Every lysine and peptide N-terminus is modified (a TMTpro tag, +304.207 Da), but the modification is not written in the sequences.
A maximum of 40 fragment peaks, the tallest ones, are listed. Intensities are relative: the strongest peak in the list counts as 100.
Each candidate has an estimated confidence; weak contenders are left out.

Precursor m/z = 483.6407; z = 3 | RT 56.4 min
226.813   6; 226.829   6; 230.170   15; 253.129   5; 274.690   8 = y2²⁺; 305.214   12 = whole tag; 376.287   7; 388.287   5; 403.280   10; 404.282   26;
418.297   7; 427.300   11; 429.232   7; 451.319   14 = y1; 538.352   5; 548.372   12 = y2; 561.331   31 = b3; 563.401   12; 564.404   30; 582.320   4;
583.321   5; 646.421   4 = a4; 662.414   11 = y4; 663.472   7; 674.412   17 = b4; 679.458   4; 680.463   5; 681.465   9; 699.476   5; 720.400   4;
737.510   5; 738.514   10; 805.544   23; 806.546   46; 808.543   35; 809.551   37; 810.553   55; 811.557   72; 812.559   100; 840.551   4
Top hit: GAQLIGGPK (90%)
Modifications: only the fixed ones
Monoisotopic mass: 1447.9008 Da
Precursor mass error: -0.4 ppm
Matched intensity: 16%
Bonds covered: 5 of 8
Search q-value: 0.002

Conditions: Proteolysis was carried out with trypsin. MS used: Orbitrap Fusion Lumos.